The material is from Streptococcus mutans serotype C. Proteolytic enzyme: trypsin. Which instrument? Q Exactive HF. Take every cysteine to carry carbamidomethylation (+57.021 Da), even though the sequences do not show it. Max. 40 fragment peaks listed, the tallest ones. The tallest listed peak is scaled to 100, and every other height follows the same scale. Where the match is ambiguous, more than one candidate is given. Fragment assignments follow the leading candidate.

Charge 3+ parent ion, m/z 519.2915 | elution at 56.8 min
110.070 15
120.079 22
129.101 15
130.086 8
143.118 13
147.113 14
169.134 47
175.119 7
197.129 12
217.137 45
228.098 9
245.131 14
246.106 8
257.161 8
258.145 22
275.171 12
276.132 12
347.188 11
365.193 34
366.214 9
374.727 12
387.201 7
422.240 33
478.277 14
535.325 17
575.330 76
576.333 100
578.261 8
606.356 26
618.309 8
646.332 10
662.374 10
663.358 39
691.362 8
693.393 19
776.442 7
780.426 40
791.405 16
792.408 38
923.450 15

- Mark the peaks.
  m/z 147.113: y1
m/z 275.171: y2
m/z 422.240: y3
m/z 535.325: y4
m/z 606.356: y5
m/z 693.393: y6
m/z 780.426: y7
m/z 365.193: b3
m/z 478.277: b4
m/z 663.358: b6
m/z 776.442: b7
m/z 129.101: y1-H2O
m/z 130.086: y1-NH3
m/z 257.161: y2-H2O
m/z 258.145: y2-NH3
m/z 646.332: b6-NH3
m/z 228.098: int. SSA-H2O
m/z 246.106: int. SSA
m/z 110.070: immonium H
m/z 120.079: immonium F

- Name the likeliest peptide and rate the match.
  LNHIQGISSAIFQK [99%]

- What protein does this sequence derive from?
  Gfo/Idh/MocA family oxidoreductase (IGS65_001655, A0AAX1K433), residues 247 to 260.

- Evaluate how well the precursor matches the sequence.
  The m/z calculates to 519.2912, so the error is +0.5 ppm.

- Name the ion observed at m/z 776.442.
  Identity of m/z 776.442: b7 - the first 7 residues (LNHIQGI), charge 1+.